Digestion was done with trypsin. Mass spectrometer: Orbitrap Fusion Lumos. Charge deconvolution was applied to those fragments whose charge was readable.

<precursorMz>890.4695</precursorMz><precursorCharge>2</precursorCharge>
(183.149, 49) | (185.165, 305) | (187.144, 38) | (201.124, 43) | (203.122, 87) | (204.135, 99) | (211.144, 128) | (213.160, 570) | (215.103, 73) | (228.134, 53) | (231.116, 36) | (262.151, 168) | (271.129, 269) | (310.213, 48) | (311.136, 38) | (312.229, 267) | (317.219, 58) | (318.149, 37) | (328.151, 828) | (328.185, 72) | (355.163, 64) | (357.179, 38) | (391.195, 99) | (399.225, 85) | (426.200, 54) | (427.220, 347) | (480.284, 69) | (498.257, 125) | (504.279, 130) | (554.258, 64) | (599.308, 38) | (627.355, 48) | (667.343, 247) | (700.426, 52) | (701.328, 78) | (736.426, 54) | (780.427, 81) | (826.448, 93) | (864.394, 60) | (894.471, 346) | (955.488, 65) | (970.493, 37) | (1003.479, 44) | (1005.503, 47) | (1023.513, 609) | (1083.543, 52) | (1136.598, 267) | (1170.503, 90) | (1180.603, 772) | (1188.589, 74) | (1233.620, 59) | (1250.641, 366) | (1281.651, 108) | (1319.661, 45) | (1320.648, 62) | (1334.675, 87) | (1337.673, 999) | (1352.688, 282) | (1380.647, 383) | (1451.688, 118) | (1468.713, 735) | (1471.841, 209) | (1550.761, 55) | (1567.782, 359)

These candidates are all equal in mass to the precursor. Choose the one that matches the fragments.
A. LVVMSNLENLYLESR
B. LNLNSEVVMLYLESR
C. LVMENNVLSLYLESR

LVVMSNLENLYLESR, labeled A. Matched fragment ions of the b and y series: 14 for A, 6 for B and 8 for C.

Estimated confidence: 99%
Interpreted peaks: 262.151 y2, 391.195 y3, 504.279 y4, 667.343 y5, 780.427 y6, 894.471 y7, 1023.513 y8, 1136.598 y9, 1250.641 y10, 1337.673 y11, 1468.713 y12, 1567.782 y13, 213.160 b2, 312.229 b3, 1005.503 y8-H2O, 1233.620 y10-NH3, 1319.661 y11-H2O, 1320.648 y11-NH3, 1451.688 y12-NH3, 1550.761 y13-NH3, 185.165 a2, 203.122 int(VM-CO), 228.134 int(NL), 231.116 int(VM), 318.149 int(VMS), 357.179 int(NLE)